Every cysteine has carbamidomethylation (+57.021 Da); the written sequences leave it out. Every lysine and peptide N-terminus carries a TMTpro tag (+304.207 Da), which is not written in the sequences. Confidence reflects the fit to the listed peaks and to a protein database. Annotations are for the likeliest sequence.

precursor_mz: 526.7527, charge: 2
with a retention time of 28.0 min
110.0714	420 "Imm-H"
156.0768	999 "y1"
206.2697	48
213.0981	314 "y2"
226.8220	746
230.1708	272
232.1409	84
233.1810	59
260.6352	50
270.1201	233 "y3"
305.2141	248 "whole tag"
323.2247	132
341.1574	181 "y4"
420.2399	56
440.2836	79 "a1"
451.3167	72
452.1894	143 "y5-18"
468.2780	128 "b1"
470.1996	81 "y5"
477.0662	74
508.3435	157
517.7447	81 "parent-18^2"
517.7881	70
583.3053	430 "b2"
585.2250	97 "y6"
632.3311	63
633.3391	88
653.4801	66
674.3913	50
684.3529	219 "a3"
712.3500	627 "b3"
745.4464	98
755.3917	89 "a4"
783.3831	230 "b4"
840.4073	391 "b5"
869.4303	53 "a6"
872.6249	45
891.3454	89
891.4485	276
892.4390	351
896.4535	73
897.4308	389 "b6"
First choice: YDEAGGH
How sure: 0.99
PTMs: only the fixed ones; Elemental formula: C39[13C]7H66N10[15N]2O16; From protein: Small ribosomal subunit protein uS8 (rpsH, Q6MJ26); Residues: 63-69; Observed mass: 1051.491 Da; Peptide ends: one end was not made by the enzyme; Order not fixed by the main ion series: none

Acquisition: Protease used: trypsin. Measured on Orbitrap Fusion Lumos.